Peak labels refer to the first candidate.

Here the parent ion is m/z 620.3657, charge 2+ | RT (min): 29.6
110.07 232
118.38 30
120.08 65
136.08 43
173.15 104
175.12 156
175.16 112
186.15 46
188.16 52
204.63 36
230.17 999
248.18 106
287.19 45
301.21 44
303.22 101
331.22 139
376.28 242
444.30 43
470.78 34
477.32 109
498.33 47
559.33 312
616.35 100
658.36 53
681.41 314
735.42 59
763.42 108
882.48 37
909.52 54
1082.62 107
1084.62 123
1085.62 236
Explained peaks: 120.08 = imm. F; 230.17 = whole tag; 303.22 = a1; 331.22 = b1; 376.28 = y1; 444.30 = b2; 477.32 = y2; 559.33 = b3; 616.35 = b4; 681.41 = y4; 735.42 = a5; 763.42 = b5; 909.52 = y6
ID: [+229.1629]-TLDGFTK[+229.1629] - near certain
Calculated monoisotopic mass: 1238.7276 Da; Precursor error: -8.7 ppm; Intensity explained: 62%; Backbone bonds with an ion: 6 of 6; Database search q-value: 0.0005; Observed mass: 1238.717 Da

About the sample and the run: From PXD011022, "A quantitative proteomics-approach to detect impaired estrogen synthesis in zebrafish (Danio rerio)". Species sampled: Danio rerio. The sample: material: testis; time: 21 days exposure. The enzyme used for digestion was trypsin. Spectrometer: Q Exactive.